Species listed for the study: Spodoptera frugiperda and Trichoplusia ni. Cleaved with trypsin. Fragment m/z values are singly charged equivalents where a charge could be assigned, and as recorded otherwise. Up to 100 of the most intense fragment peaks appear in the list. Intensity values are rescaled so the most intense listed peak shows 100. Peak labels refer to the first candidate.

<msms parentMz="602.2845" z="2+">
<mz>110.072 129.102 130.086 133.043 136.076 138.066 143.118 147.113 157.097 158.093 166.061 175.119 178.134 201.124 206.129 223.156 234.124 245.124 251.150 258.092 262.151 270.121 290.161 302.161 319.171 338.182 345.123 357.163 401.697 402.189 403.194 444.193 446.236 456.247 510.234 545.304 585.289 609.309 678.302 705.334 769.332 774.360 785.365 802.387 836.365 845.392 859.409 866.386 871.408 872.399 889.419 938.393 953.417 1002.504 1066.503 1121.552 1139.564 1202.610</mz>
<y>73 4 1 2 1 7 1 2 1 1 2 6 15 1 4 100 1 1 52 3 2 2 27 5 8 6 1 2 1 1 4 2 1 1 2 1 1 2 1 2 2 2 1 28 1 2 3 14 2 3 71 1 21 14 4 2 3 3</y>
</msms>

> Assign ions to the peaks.
y1 (175.119) | y2 (262.151) | y4 (510.234) | y6 (769.332) | y7 (866.386) | y8 (953.417) | y9 (1066.503) | b2 (251.150) | b3 (338.182) | y1-NH3 (158.093) | y2-NH3 (245.124) | y4-CH4SO (446.236) | y5-CH4SO (545.304) | y6-CH4SO (705.334) | y7-CH4SO (802.387) | y8-CH4SO (889.419) | y9-CH4SO (1002.504) | a2 (223.156) | int. IS (201.124) | int. PC(cam) (258.092) | int. SPC(cam) (345.123) | int. SPC(cam)V (444.193) | immonium H (110.072) | immonium C(cam) (133.043)

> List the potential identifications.
HISPC(cam)VTM(ox)SR (99%)

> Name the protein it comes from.
Disks large-associated protein 5 isoform X1 (LOC118272608, A0A9R0EMF0, Spodoptera frugiperda), residues 335 to 344 (not unique: other genes encoding it, 1).

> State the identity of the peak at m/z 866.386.
The ion y7 accounts for m/z 866.386: the last 7 residues (PCVTMSR), charge 1+.